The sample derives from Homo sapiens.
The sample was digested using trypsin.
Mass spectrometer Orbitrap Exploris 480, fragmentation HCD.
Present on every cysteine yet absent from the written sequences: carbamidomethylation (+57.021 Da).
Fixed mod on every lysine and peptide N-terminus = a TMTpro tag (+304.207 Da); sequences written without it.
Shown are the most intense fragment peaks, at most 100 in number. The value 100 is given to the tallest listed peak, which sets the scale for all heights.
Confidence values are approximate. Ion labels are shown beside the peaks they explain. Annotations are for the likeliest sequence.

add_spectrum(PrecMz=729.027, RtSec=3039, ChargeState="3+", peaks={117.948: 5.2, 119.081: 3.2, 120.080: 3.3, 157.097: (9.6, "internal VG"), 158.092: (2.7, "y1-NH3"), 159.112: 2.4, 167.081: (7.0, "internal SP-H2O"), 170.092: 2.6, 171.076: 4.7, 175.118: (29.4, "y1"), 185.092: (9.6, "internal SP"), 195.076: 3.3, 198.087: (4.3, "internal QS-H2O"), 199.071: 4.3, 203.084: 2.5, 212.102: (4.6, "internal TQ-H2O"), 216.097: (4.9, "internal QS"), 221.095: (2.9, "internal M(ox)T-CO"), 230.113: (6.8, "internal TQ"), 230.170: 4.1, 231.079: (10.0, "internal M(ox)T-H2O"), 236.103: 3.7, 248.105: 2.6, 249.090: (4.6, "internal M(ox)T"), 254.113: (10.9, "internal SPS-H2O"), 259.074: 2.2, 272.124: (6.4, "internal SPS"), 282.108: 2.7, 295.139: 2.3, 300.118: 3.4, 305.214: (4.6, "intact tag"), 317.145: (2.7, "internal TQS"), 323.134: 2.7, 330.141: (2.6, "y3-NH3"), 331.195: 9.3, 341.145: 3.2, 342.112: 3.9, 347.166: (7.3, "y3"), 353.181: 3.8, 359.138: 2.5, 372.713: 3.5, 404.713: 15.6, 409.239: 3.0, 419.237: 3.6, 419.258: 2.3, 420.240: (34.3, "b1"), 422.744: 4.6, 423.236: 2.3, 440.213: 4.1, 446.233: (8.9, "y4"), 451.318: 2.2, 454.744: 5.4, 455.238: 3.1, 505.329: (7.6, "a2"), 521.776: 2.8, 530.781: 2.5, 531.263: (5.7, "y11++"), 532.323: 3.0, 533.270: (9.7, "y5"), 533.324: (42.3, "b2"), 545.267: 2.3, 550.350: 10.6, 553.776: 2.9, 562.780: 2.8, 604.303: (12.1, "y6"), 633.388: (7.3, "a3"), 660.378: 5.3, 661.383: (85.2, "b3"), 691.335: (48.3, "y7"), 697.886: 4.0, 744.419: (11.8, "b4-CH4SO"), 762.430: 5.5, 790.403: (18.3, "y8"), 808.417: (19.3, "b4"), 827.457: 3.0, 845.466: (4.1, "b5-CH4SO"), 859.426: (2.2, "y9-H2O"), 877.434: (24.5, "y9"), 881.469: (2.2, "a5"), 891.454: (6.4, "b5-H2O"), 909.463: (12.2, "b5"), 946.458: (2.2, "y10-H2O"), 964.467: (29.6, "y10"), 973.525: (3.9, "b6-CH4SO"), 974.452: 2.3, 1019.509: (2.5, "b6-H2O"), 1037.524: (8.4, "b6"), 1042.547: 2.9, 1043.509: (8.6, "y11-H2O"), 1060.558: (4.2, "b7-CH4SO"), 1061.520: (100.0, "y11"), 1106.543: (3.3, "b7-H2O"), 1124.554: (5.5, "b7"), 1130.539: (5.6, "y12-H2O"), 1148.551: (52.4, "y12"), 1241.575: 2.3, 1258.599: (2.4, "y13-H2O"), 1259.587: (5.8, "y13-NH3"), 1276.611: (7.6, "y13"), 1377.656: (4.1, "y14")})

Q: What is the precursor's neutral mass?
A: A neutral mass of 2184.059 Da follows from (m/z − 1.00728) × 3.

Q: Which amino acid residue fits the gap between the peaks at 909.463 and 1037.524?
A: Observed 128.061, residue mass 128.059, matched to glutamine (Q).

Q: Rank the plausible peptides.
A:
1) DIQM(ox)TQSPSSVSASVGDR [very high, 99%]

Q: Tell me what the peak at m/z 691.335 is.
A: That peak, m/z 691.335, is y7: the last 7 residues (SASVGDR), charge 1+.

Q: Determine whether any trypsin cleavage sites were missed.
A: No.

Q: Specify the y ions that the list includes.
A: y1, y3, y4, y5, y6, y7, y8, y9, y10, y11, y12, y13 and y14.

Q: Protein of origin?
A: Immunoglobulin kappa variable 1D-12 (IGKV1D-12, P01611), residues 23 to 40; it is shared, with other genes numbering 1.